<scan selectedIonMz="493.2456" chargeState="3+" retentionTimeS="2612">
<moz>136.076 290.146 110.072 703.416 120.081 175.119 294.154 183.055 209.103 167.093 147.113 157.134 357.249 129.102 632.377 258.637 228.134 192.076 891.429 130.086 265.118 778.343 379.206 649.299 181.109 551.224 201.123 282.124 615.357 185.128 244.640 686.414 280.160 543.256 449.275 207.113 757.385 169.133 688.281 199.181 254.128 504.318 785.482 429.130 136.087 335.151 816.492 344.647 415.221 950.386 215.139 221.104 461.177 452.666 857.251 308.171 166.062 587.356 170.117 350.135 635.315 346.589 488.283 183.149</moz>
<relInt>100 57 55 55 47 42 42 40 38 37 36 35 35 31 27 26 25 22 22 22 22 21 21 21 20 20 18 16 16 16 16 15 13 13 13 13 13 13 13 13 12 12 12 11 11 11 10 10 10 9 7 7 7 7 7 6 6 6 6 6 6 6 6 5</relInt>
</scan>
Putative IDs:
1) AHALH[Carbamidomethyl]IELMDDR (very likely)
Molecular formula: C62H100N20O20S
Theoretical neutral mass: 1476.7143 Da
Precursor error: +0.4 ppm
From protein: Paramyosin, short form (Prm, P35416)
Taxon: Drosophila melanogaster
Precursor neutral mass: 1476.715 Da
Residues whose order the peaks leave open: A1-H2, A3-L4, L8-D10
Assignments: 110.07 H immonium; 175.12 y1; 181.11 a2; 209.10 b2; 290.15 y2; 294.15 b5^2; 379.21 internal-ALH[Carbamidomethyl]; 415.22 b7^2; 543.26 y8^2; 635.32 y10^2; 649.30 y5; 778.34 y6; 891.43 y7

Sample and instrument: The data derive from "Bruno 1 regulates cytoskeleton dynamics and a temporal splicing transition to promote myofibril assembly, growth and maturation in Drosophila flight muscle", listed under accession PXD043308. Sampled organism(s): Drosophila melanogaster. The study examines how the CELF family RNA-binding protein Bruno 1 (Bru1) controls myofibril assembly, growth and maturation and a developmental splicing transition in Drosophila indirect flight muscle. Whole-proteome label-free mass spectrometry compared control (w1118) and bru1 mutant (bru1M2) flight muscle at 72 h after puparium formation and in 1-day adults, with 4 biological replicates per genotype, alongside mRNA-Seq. Experimental condition: material: flight muscle. Digestion: trypsin. These are HCD spectra acquired on Q Exactive HF.